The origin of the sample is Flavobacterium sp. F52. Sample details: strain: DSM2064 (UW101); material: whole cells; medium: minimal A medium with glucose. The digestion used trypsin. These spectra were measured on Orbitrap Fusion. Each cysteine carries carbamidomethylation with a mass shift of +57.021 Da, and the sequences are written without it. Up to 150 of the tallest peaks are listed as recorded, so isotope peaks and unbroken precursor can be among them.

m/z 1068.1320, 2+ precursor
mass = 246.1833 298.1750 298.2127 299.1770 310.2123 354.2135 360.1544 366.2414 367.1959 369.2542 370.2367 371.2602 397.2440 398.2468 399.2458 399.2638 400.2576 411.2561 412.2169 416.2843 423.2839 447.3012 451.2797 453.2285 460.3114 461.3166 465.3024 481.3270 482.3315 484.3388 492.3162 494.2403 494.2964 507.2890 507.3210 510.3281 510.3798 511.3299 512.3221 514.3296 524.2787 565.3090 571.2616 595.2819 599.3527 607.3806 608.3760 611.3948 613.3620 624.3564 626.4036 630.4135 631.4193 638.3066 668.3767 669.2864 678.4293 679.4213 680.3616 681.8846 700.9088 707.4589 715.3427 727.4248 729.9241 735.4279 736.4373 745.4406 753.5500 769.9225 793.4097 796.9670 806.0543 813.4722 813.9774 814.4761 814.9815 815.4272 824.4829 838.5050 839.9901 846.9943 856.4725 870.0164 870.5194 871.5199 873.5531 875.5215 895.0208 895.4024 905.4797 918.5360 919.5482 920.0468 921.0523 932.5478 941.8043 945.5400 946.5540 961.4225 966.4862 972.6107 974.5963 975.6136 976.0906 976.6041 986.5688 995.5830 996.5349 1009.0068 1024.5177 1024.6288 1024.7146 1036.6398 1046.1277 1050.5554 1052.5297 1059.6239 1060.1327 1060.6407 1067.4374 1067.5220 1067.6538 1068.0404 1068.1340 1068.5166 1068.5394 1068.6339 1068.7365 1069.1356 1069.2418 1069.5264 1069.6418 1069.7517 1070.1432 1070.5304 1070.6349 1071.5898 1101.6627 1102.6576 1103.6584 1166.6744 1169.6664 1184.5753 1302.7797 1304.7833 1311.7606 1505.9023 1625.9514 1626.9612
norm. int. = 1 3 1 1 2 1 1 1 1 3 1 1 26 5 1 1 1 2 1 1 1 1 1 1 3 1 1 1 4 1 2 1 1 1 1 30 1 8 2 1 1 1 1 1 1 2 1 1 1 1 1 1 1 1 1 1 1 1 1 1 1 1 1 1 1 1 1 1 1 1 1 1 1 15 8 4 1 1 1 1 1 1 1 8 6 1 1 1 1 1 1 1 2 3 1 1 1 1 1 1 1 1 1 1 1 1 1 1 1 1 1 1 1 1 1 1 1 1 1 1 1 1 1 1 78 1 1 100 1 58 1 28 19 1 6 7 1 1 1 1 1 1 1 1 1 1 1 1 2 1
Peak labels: [(246.18, "y2"), (298.18, "b3"), (299.18, "b3 M+1"), (310.21, "int. PIV"), (397.24, "b4"), (398.25, "b4 M+1"), (460.31, "y4"), (461.32, "y4 M+1"), (482.33, "a5"), (492.32, "b5-H2O"), (510.33, "b5"), (511.33, "b5 M+1"), (607.38, "b6"), (630.41, "y6"), (678.43, "b7"), (700.91, "y13(2+)"), (727.42, "y7-H2O"), (735.43, "b8"), (736.44, "b8 M+1"), (745.44, "y7"), (813.47, "y16(2+)"), (813.98, "y16(2+) M+1"), (814.48, "y16(2+) M+2"), (814.98, "y16(2+) M+3"), (870.02, "y17(2+)"), (870.52, "y17(2+) M+1"), (873.55, "y8"), (895.02, "b18(2+)"), (919.55, "y18(2+)"), (920.05, "y18(2+) M+1"), (945.54, "b19(2+)"), (972.61, "y9"), (976.09, "y19(2+)"), (986.57, "b20-NH3(2+)"), (1024.63, "y20(2+)"), (1059.62, "prec-NH3(2+)"), (1060.13, "prec-NH3(2+) M+1"), (1060.64, "prec-NH3(2+) M+2"), (1068.13, "prec(2+)"), (1068.63, "prec(2+) M+1"), (1069.14, "prec(2+) M+2"), (1069.64, "prec(2+) M+3"), (1101.66, "y10"), (1102.66, "y10 M+1"), (1103.66, "y10 M+2"), (1625.95, "y16"), (1626.96, "y16 M+1")]
Suggested sequence: SPIVIPAGVTVEVKDGIITVK
Assignment confidence: 99%
Monoisotopic mass: 2134.2613 Da | Precursor mass error: -5.6 ppm | Bond coverage: 16 of 20 | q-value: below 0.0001 | Precursor neutral mass: 2134.249 Da | Residues whose order the peaks leave open: V9-V11, G16-I17, V20-K21